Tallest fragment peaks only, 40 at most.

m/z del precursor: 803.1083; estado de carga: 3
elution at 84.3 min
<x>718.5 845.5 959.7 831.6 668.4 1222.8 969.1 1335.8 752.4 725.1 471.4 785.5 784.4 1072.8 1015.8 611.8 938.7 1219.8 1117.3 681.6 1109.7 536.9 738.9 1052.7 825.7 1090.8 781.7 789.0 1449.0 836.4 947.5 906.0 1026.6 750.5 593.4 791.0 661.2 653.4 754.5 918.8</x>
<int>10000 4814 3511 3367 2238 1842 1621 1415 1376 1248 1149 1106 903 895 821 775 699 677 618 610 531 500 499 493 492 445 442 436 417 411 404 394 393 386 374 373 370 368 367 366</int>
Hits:
* GAVGADPLAGDGAGILIQIPDAFLR, probability 99%
Theoretical neutral mass: 2406.2907 Da | Share of listed intensity explained: 81% | Bonds covered: 13 of 24 | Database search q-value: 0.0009 | Precursor neutral mass: 2406.303 Da | Order not shown by the fragments: G1-V3, G4-A5, P7-L8, G10-A13, P20-L24
Peak labels: 718.5 -> y6, 845.5 -> b19^2, 959.7 -> y8, 831.6 -> y7, 668.4 -> b16^2, 1222.8 -> b15, 969.1 -> y19^2, 1335.8 -> b16, 752.4 -> b9, 725.1 -> b17^2, 471.4 -> b6, 1072.8 -> y9, 611.8 -> b15^2, 1117.3 -> b24^2, 681.6 -> b8, 1109.7 -> b14, 536.9 -> y9^2, 1052.7 -> b13, 1090.8 -> y22^2, 789.0 -> b18^2, 1449.0 -> b17, 1026.6 -> y20^2, 593.4 -> y10^2

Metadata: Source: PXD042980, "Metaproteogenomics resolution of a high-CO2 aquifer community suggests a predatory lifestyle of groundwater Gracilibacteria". Recorded for this sample: organism: groundwater microbial community; material: filtered groundwater biomass; setting: high-CO2 cold-water geyser groundwater; extract: SDS protein extract, in-gel tryptic digest. The proteins underwent trypsin digestion. Tandem mass spectra were obtained on LTQ Orbitrap Elite by means of CID fragmentation. Fragments were measured at unit resolution, so match them within 0.5 m/z.